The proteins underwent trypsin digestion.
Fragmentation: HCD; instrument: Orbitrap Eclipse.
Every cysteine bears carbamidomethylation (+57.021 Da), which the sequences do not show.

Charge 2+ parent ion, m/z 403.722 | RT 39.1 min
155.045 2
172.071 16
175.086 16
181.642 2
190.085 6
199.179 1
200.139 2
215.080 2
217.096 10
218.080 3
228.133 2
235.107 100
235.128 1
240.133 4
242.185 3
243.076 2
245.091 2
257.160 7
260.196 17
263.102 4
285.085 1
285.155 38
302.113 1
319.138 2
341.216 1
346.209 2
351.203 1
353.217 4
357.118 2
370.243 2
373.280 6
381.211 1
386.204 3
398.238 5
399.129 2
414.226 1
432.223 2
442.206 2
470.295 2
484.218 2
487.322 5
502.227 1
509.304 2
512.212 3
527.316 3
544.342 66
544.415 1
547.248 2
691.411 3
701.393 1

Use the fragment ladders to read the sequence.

The precursor sits at m/z 403.722 with charge 2+, so the neutral mass is 805.429 Da.

y ions, from the C-terminus, starting at water plus a proton (19.018):
y2 260.196: +241.178 = a gap, perhaps K + L/I
y3 373.280: +113.084 = L/I
y4 487.322: +114.042 = N
y5 544.342: +57.020 = G
y6 691.411: +147.069 = F
Last y ion to whole peptide (MH+): 115.03 = D

Starting from a proton (1.007), the b series reads from the N-terminus:
b2 263.102: +262.095 = a gap, perhaps D + F, or M + M
b? 547.248: +284.146 = a gap, perhaps F + H, or Q + R
The whole peptide (MH+ - H2O) lies 241.18 above the last b ion, matching a gap, perhaps K + L/I

So far the sequence reads DFGNL<241.178>, with masses in place of the unread parts. L = Leu or Ile.

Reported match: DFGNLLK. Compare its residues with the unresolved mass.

241.178 = LK (calculated 241.179)
Its calculated mass is 805.433 Da, and the precursor gives 805.429.

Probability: 0.99
Identified fragments: 172.071 is internal-GN, 200.139 is internal-NL-CO, 228.133 is internal-NL, 235.107 is a2+, 242.185 is y2-H2O+, 245.091 is b2-H2O+, 260.196 is y2+, 263.102 is b2+, 285.155 is internal-GNL, 302.113 is b3-H2O+, 319.138 is internal-FGN, 341.216 is internal-NLL, 346.209 is y6++, 373.280 is y3+, 398.238 is internal-GNLL, 432.223 is internal-FGNL, 470.295 is y4-NH3+, 487.322 is y4+, 527.316 is y5-NH3+, 544.342 is y5+, 547.248 is b5+, 691.411 is y6+